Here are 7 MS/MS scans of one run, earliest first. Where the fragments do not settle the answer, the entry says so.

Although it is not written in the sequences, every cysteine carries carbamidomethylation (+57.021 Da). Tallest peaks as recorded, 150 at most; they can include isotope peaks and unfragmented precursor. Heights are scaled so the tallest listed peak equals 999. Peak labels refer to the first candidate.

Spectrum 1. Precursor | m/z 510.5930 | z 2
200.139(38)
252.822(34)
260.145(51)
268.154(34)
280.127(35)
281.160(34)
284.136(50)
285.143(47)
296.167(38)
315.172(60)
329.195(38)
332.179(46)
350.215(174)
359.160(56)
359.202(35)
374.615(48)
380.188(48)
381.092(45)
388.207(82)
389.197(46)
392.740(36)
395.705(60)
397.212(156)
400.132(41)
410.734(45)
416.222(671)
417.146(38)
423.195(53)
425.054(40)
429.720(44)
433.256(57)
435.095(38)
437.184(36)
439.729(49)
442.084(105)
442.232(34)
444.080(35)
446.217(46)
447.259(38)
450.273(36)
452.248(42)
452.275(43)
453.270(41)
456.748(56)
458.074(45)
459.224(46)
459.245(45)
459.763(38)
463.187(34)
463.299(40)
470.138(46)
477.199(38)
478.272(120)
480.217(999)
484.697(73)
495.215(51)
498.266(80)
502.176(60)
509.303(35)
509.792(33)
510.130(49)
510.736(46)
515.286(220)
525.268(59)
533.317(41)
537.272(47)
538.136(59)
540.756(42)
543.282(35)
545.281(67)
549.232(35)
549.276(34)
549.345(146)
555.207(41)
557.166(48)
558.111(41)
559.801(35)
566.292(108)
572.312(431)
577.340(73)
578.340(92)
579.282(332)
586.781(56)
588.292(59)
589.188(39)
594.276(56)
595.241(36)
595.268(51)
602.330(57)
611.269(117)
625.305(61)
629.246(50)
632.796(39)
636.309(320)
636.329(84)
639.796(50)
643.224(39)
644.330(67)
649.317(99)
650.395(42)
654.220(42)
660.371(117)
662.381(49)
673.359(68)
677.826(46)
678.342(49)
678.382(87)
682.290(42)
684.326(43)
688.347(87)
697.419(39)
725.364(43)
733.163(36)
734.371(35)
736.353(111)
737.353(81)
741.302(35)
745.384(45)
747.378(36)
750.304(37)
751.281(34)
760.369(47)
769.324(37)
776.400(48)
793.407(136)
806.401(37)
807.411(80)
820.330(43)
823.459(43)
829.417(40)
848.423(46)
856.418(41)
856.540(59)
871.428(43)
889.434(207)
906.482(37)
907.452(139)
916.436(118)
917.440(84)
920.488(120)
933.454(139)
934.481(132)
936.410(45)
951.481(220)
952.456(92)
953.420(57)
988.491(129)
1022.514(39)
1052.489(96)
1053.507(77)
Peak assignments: none
Peptide: none found
Measured neutral mass: 1019.171 Da

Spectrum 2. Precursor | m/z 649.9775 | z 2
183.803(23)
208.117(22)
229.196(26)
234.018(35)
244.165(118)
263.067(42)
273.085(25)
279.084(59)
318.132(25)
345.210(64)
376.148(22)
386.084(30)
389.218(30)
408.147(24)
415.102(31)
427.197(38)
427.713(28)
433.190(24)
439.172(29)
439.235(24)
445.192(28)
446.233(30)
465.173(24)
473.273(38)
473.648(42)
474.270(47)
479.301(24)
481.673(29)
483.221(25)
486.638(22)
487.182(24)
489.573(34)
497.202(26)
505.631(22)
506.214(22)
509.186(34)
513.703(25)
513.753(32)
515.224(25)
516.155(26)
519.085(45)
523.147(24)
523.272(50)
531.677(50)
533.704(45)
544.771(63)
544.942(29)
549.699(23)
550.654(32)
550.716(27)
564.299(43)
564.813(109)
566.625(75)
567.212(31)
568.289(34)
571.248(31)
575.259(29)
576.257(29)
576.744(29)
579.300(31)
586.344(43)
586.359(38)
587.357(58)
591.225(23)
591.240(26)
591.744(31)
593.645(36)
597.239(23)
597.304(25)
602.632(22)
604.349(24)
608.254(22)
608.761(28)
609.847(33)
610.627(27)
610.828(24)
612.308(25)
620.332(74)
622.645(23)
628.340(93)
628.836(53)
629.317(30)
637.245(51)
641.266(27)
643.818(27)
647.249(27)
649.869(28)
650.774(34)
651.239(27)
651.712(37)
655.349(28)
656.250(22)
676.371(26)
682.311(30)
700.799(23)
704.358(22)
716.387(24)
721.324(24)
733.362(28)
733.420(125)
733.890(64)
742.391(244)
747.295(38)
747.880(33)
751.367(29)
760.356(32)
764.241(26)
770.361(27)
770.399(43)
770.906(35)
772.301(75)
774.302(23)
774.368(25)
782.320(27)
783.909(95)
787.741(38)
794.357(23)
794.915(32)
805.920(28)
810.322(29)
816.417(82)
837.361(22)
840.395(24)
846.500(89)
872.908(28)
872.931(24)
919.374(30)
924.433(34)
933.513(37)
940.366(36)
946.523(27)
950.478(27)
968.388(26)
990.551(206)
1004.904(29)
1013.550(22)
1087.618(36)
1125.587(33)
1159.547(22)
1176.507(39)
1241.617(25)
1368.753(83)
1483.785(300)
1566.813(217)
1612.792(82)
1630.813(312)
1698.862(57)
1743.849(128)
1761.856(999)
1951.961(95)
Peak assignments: none
Peptide: not identified
Measured neutral mass: 1297.940 Da

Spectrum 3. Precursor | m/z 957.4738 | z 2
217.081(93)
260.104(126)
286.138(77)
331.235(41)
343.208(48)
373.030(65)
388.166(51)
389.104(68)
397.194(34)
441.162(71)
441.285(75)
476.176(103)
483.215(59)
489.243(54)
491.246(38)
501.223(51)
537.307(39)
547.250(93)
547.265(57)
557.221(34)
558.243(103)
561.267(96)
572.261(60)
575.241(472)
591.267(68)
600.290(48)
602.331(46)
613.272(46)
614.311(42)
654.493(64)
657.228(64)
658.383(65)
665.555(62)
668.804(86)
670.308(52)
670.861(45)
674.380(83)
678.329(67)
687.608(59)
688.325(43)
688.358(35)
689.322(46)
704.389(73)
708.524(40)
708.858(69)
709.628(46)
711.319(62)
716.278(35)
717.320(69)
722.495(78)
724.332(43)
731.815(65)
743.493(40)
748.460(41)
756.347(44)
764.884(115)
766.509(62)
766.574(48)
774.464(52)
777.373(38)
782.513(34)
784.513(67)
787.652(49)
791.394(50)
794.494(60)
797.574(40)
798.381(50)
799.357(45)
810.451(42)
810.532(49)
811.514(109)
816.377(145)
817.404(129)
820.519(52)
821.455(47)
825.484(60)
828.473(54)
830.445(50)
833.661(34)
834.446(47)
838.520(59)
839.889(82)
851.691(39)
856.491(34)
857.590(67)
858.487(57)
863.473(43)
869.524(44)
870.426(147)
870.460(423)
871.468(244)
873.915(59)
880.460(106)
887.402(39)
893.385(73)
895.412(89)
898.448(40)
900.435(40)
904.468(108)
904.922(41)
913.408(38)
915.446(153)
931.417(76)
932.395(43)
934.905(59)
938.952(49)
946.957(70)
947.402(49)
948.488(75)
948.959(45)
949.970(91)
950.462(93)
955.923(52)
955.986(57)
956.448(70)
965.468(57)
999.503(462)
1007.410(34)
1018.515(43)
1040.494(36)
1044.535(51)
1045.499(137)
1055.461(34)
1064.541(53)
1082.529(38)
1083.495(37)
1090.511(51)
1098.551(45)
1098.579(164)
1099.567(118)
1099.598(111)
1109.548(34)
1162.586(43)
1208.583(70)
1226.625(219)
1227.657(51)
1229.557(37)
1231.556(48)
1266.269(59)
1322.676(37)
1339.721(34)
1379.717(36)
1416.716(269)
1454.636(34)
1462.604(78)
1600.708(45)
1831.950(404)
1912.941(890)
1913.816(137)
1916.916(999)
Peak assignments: 331.235 y3 +ALK; 658.383 y6 +NVN; 870.460 y8 +PD; 999.503 y9 +E; 1098.579 y10 +V; 1226.625 y11 +Q; 1339.721 y12 +L; 260.104 b2 +VC; 476.176 b4 +SE; 575.241 b5 +V; 688.325 b6 +L; 816.377 b7 +Q; 915.446 b8 +V; 491.246 y9-H2O++; 1322.676 y12-NH3; 670.308 b6-H2O; 798.381 b7-H2O; 799.357 b7-NH3; 547.250 a5; 948.959 p-NH3++; 871.468 y8 isotope
Peptide: VCSEVLQVEPDNVNALK (99%)
Molecular formula: C81H136N22O29S | Error: -12.2 ppm | Bonds covered: 9 of 16 | Measured neutral mass: 1912.933 Da

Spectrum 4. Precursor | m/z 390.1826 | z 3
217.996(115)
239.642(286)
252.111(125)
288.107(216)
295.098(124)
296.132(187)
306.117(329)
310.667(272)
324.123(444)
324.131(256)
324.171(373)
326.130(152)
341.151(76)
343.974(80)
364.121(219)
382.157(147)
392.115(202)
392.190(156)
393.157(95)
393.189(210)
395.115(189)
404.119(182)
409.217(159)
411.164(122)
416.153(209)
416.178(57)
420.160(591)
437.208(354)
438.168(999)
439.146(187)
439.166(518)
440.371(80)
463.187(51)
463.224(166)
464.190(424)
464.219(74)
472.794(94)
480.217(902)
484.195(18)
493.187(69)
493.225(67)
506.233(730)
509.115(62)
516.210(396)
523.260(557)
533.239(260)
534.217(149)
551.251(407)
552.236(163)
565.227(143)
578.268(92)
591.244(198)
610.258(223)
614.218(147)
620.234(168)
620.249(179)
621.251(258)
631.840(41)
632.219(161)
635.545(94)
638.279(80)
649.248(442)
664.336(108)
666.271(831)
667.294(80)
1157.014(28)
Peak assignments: none
Peptide: no reliable match
Measured neutral mass: 1167.526 Da

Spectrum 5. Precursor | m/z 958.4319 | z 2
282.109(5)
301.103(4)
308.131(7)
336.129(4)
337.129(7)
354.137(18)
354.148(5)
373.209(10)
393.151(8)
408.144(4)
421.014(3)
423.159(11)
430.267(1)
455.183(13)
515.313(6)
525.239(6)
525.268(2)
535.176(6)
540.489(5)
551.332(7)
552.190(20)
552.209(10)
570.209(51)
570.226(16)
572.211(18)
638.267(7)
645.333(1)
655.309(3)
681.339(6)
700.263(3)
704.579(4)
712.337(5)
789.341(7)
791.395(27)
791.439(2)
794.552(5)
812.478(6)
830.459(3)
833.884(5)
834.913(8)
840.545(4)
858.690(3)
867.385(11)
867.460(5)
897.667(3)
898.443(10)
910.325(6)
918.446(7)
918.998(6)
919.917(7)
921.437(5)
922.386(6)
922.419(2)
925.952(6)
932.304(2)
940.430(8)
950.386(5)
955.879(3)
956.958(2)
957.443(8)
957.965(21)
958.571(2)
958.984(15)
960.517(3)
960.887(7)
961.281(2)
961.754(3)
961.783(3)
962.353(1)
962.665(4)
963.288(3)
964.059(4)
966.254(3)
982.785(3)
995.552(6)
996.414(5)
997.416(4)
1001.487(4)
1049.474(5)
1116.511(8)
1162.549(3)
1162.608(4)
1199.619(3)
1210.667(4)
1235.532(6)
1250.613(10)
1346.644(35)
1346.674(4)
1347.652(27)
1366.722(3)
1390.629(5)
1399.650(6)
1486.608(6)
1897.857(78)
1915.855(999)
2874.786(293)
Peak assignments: 791.395 y7; 1049.474 y9 +EE; 525.239 y9++; 1346.644 y12 +PSL; 354.137 b3 +DHT; 455.183 b4 +T; 570.209 b5 +D; 996.414 b9; 336.129 b3-H2O; 1915.855 p; 997.416 b9 isotope; 1347.652 y12 isotope
Peptide: DHTTDPSLEEMTEAALR (90%)
Molecular formula: C78H126N22O32S | Error: -7.1 ppm | Bonds covered: 6 of 16 | Measured neutral mass: 1914.849 Da

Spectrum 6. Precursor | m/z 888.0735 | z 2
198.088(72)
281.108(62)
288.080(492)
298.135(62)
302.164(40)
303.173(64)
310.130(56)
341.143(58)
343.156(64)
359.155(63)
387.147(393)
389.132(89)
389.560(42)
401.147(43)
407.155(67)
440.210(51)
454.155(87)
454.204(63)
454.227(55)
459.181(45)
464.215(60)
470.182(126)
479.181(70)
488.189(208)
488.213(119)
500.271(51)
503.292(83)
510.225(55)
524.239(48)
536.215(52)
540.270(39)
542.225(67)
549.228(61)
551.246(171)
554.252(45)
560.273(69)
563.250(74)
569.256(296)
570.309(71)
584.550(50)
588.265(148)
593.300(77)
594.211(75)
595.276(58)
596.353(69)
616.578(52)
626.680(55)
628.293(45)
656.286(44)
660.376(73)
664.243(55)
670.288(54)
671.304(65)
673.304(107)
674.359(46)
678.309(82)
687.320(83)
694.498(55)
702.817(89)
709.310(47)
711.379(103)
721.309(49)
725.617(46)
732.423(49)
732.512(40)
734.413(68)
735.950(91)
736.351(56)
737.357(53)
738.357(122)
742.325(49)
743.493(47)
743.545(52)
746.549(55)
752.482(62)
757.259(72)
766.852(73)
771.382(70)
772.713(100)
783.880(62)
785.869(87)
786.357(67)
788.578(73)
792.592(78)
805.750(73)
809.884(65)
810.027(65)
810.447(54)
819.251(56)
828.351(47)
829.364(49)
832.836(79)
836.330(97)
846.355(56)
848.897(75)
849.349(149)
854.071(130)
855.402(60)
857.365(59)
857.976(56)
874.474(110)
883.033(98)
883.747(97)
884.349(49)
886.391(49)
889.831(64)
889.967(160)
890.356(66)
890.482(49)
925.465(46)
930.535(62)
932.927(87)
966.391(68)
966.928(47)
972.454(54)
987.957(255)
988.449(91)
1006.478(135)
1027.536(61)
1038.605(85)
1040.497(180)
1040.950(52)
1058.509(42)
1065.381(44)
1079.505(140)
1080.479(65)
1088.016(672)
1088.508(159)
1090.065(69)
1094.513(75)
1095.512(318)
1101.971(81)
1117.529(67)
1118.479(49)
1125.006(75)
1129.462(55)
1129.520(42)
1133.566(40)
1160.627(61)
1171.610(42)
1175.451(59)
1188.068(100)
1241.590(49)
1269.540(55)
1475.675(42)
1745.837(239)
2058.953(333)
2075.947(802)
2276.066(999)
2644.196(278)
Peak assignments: none
Peptide: unassigned
Measured neutral mass: 1774.132 Da

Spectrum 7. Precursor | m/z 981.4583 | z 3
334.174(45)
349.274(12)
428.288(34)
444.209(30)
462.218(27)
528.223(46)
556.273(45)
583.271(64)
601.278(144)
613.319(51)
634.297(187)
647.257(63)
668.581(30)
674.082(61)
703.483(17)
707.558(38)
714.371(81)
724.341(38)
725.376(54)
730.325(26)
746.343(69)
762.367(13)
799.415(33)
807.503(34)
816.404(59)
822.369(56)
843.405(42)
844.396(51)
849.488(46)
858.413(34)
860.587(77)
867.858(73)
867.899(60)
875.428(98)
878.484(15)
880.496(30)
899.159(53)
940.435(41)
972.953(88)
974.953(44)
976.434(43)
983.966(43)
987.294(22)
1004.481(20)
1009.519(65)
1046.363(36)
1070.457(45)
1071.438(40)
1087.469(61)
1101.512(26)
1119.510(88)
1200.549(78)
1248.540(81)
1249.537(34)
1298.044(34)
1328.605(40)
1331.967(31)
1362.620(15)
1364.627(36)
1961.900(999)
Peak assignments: none
Peptide: unassigned
Measured neutral mass: 2941.353 Da
Part of the spectrum fits: TQLEELEDELQATEDAK, 2+, precursor 981.46. Ions: 462.218 y4; 714.371 b6; 762.367 y7; 843.405 b7; 1119.510 y10

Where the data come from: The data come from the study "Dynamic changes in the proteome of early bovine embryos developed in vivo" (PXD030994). The biological material was derived from Bos taurus. Embryo pools lysed, reduced, alkylated and Trypsin/LysC digested with PreOmics iST kit; one embryo-equivalent (~300 ng) on Aurora C18 nanoLC column, 120 min gradient, timsTOF Pro DDA-PASEF; spectral counting quantification. Conditions of this sample: strain: Holstein (donor dams); material: pooled embryos; setting: developed in vivo; time: blastocyst. Proteolysis was carried out with trypsin. Acquisition was done on timsTOF Pro.